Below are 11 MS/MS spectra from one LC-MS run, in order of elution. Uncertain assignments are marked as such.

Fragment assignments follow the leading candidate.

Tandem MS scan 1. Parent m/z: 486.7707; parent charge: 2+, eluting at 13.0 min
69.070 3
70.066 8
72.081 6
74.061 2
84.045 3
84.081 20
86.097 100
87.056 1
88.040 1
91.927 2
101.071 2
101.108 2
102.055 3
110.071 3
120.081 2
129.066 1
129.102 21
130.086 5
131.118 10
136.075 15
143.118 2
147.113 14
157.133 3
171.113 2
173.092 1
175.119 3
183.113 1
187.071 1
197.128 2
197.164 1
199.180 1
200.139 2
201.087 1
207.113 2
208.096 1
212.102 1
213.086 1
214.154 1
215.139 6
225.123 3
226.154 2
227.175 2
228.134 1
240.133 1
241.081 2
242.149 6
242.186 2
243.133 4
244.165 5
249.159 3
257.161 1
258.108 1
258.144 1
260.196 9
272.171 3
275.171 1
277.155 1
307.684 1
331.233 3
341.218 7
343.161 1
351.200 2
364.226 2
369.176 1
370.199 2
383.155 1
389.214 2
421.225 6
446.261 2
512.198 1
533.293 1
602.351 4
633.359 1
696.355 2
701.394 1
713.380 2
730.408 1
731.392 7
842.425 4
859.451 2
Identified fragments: y1 +K 147.113 | y2 +L 260.196 | y3 +A 331.233 | y4 +D 446.261 | y6 +GV 602.351 | y7 +E 731.392 | y8 +Q 859.451 | b2 +IQ 242.149 | y1-H2O 129.102 | y1-NH3 130.086 | y2-H2O 242.186 | y7-H2O 713.380 | y8-NH3 842.425 | y8-H2O(2+) 421.225 | b2-NH3 225.123 | a2 214.154 | int EG 187.071 | int QE 258.108 | int GVDA 343.161 | immonium V 72.081 | immonium E-H2O 84.045 | immonium K-NH3 84.081 | immonium L/I 86.097 | immonium D 88.040 | immonium Q 101.071 | immonium K 101.108 | immonium E 102.055
Hits:
1. IQEGVDALK, fairly high, 95%
Calculated mass: 971.5288 Da | Mass error: -2.0 ppm | Bond coverage: 7 of 8 | Order not fixed by the main ion series: G4-V5

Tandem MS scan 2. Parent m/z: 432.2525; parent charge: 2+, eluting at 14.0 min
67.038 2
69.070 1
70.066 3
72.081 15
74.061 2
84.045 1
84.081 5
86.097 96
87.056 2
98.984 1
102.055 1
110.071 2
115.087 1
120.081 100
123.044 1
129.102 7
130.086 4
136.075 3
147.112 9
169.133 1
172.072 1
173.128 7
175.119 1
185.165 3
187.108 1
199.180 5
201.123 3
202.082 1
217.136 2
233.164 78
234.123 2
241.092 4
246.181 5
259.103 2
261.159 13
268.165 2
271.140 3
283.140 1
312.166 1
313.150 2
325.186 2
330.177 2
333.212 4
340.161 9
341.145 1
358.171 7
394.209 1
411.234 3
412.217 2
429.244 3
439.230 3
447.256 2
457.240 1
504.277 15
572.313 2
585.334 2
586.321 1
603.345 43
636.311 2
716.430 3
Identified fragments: y1 +K 147.112 | y2 +V 246.181 | y3 +S 333.212 | y4 +N 447.256 | y5 +G 504.277 | y6 +V 603.345 | y7 +I 716.430 | b2 +FI 261.159 | y1-H2O 129.102 | y1-NH3 130.086 | y4-H2O 429.244 | y6-H2O 585.334 | y6-NH3 586.321 | a2 233.164 | int GN 172.072 | int SV 187.108 | int NS 202.082 | int GNS-H2O 241.092 | int GNS 259.103 | int VGN 271.140 | int VGNS 358.171 | immonium V 72.081 | immonium K-NH3 84.081 | immonium L/I 86.097 | immonium N 87.056 | immonium F 120.081
Hits:
1. FIVGNSVK, high, 98%
Calculated mass: 862.4913 Da | Mass error: -0.9 ppm | Bond coverage: 7 of 7 | Protein: Dihydrolipoyl dehydrogenase (lpdA, B5Y9P9) | Order not fixed by the main ion series: none

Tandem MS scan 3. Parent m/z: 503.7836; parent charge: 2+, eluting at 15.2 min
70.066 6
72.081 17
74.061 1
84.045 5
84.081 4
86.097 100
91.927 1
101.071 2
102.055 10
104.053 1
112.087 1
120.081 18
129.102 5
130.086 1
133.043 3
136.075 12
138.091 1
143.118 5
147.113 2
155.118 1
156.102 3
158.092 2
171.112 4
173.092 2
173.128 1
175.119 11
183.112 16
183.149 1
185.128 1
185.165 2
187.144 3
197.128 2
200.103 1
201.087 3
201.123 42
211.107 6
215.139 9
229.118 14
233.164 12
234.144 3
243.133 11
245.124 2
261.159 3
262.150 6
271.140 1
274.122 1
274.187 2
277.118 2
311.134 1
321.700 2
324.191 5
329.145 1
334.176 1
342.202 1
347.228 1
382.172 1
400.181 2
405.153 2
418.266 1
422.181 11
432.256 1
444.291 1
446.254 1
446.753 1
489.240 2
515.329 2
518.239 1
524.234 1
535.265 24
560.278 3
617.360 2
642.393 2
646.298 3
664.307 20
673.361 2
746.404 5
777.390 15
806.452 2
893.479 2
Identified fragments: y1 +K 147.113 | y2 +S 234.144 | y3 +I 347.228 | y4 +A 418.266 | y6 +AQ 617.360 | y7 +E 746.404 | y8 +F 893.479 | b2 +LF 261.159 | y1-H2O 129.102 | y1-NH3 130.086 | y4-NH3(2+) 201.123 | a2 233.164 | int AQA 271.140 | int EAQ-H2O 311.134 | int EAQ 329.145 | int EAQA 400.181 | immonium E-H2O 84.045 | immonium K-NH3 84.081 | immonium L/I 86.097 | immonium Q 101.071 | immonium E 102.055 | immonium F 120.081
Hits:
1. LFEAQAISK, fairly high, 85%
Calculated mass: 1005.5495 Da | Mass error: +3.1 ppm | Bond coverage: 7 of 8 | Protein: Efflux transporter, RND family, MFP subunit (Cthe_1762, A3DGA4) | Order not fixed by the main ion series: A4-Q5

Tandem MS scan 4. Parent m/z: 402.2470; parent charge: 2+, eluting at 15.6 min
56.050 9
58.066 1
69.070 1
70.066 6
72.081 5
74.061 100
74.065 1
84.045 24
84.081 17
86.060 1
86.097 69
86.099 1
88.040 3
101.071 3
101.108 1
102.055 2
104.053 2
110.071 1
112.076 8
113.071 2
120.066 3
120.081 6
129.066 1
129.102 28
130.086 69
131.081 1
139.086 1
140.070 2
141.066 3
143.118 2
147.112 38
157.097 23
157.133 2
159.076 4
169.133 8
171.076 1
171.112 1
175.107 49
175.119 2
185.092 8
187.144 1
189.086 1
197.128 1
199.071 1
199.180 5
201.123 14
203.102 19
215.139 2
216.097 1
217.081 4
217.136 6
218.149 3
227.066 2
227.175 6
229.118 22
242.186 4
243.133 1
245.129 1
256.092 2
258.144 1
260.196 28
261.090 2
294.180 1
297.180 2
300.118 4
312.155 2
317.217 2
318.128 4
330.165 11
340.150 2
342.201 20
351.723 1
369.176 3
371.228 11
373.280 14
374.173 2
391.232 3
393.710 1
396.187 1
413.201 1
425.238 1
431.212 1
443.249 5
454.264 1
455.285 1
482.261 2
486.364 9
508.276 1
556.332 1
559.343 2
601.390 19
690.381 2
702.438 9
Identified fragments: y1 +K 147.112 | y2 +L 260.196 | y3 +L 373.280 | y4 +I 486.364 | b2 +ES 217.081 | b3 +T 318.128 | b4 +I 431.212 | y1-H2O 129.102 | y1-NH3 130.086 | y2-H2O 242.186 | b2-H2O 199.071 | b3-H2O 300.118 | b4-H2O 413.201 | a1 102.055 | a2 189.086 | immonium T 74.061 | immonium E-H2O 84.045 | immonium K-NH3 84.081 | immonium L/I 86.097 | immonium K 101.108
Hits:
1. ESTILLK, medium, 65%

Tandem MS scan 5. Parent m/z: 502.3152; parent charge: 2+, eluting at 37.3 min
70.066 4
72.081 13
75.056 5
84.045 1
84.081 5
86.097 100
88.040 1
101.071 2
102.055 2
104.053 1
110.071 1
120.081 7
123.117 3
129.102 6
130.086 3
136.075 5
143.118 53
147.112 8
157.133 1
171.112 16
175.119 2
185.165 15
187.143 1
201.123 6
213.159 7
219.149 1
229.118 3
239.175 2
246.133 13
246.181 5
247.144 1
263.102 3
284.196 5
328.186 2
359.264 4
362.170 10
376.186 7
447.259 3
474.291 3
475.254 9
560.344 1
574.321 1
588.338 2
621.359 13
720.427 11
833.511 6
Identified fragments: y1 +K 147.112 | y2 +V 246.181 | y3 +L 359.264 | y4 +D 474.291 | y5 +F 621.359 | y6 +V 720.427 | y7 +I 833.511 | b2 +GI 171.112 | b3 +I 284.196 | y1-H2O 129.102 | y1-NH3 130.086 | a2 143.118 | int IV-CO 185.165 | int DL-CO 201.123 | int IV 213.159 | int VF-CO 219.149 | int DL 229.118 | int VF 247.144 | int FD 263.102 | int DLV 328.186 | int VFD 362.170 | int FDL 376.186 | int IVFD 475.254 | immonium V 72.081 | immonium K-NH3 84.081 | immonium L/I 86.097 | immonium D 88.040 | immonium F 120.081
Hits:
1. GIIVFDLVK, high, 98%
Calculated mass: 1002.6114 Da | Mass error: +4.5 ppm | Bond coverage: 7 of 8 | Protein: Succinyl-diaminopimelate desuccinylase (SAMN05660923_02268, A0A1H3BFR9) | Order not fixed by the main ion series: G1-I2

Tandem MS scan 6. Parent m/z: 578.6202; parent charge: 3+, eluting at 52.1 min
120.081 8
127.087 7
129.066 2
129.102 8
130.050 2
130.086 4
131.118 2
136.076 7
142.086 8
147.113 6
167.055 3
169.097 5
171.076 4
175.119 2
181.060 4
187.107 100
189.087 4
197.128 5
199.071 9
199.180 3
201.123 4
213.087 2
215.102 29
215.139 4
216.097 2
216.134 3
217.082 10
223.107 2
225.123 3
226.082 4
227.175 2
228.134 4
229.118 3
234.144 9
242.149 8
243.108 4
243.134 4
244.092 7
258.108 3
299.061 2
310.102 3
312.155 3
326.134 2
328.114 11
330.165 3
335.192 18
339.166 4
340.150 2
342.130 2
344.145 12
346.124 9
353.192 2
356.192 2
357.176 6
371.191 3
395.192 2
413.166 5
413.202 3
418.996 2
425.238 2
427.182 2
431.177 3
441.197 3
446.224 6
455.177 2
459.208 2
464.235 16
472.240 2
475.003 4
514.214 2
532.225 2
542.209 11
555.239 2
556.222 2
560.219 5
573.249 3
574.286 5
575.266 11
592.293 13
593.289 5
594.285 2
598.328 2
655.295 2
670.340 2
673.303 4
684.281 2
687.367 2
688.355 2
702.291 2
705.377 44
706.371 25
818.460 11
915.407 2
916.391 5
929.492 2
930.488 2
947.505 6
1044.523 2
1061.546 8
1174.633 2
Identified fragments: none made
Hits: unassigned

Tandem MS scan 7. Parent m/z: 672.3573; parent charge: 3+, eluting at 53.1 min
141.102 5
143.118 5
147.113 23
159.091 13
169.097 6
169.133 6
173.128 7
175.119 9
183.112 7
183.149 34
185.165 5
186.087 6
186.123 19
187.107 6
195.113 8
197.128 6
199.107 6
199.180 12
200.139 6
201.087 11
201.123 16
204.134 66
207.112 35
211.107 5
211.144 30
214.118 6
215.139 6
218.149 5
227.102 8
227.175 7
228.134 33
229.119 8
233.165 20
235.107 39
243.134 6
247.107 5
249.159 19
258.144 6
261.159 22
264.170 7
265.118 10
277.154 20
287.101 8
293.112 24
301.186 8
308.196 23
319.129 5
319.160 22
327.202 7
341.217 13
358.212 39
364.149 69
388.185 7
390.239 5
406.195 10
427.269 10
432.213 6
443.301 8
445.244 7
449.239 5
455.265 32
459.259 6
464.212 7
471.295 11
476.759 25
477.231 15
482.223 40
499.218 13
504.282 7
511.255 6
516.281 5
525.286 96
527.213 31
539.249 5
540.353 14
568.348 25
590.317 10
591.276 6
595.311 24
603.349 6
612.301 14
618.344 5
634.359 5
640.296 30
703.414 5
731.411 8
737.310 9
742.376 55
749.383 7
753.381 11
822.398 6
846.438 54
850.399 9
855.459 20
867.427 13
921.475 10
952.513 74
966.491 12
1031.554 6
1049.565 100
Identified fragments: none made
Hits: no peptide assigned

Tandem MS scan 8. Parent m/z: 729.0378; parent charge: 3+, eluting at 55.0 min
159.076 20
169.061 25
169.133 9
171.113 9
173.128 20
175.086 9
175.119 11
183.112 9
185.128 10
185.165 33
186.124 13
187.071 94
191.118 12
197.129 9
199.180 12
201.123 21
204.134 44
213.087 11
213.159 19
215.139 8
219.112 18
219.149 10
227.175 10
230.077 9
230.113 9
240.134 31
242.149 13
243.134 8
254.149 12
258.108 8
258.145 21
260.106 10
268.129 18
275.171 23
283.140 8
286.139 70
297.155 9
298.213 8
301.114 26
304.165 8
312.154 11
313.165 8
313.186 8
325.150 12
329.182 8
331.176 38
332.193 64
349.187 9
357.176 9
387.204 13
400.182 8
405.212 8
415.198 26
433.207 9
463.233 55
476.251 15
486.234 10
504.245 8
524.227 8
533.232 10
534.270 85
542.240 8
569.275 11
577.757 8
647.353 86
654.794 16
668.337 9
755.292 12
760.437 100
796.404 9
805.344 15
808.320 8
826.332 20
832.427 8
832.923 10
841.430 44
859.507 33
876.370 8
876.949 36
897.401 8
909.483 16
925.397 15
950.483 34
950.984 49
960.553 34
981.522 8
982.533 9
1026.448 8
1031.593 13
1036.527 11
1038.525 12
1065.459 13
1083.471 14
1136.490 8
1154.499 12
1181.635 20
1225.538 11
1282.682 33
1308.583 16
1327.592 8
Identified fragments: none made
Hits: unassigned

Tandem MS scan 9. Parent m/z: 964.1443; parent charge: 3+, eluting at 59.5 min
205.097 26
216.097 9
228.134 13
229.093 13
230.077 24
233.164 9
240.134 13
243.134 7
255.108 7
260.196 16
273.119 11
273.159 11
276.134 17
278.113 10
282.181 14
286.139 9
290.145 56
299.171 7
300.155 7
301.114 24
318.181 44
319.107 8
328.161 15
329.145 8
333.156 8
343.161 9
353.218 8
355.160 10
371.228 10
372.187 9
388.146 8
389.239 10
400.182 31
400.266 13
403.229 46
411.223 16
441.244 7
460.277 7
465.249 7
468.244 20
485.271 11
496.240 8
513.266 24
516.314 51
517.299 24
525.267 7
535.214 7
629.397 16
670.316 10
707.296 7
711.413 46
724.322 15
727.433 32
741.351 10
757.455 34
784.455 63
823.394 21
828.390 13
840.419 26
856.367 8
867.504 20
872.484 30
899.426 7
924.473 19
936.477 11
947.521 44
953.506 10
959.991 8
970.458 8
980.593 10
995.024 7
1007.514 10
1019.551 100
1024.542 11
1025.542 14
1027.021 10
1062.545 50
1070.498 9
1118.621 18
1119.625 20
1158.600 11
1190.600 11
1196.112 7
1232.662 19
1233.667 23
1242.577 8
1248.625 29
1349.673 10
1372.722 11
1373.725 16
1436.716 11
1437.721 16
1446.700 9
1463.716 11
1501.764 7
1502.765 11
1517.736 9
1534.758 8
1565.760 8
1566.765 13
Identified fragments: none made
Hits: unknown

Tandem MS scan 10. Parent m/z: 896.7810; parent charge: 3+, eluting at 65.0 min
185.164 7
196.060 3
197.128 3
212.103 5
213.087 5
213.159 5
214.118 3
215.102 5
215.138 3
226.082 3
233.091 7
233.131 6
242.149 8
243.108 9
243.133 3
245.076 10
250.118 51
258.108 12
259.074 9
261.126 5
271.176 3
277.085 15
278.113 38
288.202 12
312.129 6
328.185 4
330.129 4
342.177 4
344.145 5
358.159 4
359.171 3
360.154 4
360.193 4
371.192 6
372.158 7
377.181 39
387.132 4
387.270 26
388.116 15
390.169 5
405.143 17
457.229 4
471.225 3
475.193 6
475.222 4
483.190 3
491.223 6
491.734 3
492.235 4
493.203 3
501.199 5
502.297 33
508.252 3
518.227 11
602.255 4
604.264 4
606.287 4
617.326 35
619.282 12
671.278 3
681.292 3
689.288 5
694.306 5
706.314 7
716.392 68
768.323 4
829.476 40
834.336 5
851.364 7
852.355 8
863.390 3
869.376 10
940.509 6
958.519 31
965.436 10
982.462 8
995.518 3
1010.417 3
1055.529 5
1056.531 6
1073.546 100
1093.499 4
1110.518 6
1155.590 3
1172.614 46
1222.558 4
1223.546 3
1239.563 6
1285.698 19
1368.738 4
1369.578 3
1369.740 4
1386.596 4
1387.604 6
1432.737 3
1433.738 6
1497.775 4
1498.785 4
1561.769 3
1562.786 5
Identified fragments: none made
Hits: unassigned

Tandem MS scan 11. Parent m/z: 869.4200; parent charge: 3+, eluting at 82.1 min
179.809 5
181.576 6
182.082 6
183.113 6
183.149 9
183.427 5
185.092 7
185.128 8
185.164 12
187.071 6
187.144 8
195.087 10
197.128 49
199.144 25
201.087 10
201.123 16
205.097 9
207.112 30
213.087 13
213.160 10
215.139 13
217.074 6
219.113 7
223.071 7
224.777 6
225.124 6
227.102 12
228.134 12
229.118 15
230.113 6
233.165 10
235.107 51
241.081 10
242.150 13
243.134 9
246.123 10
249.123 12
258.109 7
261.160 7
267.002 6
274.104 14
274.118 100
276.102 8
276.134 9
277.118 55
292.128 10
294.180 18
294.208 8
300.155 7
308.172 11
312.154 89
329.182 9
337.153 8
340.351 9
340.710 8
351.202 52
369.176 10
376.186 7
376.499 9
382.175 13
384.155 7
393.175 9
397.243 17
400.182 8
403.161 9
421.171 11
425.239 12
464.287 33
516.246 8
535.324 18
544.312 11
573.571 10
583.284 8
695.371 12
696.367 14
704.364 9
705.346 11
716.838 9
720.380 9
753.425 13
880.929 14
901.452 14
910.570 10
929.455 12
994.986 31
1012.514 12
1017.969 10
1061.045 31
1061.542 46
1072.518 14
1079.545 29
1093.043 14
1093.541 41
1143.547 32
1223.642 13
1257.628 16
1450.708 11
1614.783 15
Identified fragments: none made
Hits: unassigned

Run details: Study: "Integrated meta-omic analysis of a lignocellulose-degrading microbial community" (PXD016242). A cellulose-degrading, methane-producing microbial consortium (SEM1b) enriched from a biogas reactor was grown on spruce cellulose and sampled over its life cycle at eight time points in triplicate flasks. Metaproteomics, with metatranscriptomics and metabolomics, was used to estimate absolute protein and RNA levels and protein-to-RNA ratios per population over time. Sample details: organism: SEM1b microbial consortium (Ruminiclostridium thermocellum, Coprothermobacter proteolyticus, Methanothermobacter thermautotrophicus and others); material: cells from culture; medium: spruce cellulose medium; time: 18 h. Proteins were proteolysed with trypsin. Instrument: Q Exactive; fragmentation: HCD.